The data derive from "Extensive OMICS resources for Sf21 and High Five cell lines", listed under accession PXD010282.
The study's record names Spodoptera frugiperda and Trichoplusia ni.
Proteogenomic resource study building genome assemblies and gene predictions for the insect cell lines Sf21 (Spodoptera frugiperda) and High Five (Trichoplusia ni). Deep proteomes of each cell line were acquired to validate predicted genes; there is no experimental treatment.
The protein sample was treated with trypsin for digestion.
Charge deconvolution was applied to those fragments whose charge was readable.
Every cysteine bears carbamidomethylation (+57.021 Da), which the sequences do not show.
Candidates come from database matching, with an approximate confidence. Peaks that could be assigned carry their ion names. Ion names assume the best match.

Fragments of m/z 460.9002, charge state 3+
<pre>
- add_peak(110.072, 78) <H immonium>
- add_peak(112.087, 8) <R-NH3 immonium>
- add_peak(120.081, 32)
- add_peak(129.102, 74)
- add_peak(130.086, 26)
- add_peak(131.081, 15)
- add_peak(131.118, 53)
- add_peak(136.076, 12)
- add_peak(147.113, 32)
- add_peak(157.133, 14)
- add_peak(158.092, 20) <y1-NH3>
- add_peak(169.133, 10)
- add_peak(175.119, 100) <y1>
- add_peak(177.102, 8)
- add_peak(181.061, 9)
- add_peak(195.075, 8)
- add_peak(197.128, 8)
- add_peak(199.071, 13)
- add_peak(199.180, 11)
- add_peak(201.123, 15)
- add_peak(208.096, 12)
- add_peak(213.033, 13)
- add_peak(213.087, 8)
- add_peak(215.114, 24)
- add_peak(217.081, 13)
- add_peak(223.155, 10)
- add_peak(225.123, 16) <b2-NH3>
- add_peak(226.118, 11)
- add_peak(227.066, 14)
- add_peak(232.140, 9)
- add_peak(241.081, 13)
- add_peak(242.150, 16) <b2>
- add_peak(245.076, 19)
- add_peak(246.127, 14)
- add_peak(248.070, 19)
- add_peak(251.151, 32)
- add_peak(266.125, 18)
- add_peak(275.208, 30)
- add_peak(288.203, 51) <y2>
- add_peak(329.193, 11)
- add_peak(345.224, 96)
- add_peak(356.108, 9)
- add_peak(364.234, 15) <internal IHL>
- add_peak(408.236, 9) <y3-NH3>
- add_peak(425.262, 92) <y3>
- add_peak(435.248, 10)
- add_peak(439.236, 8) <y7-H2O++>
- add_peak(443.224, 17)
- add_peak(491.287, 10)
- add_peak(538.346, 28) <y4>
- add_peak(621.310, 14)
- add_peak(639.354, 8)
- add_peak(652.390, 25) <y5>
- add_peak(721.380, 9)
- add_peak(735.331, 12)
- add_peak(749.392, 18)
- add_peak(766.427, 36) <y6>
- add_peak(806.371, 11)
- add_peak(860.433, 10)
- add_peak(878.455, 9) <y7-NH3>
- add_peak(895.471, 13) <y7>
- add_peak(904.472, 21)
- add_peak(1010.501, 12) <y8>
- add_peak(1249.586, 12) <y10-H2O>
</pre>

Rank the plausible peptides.
1. LQEDENNIHLR (confidence 0.99)

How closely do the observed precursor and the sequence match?
Since the calculated m/z is 460.9004, the error works out to -0.4 ppm.

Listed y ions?
y1, y2, y3, y4, y5, y6, y7 and y8.

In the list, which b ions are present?
b2.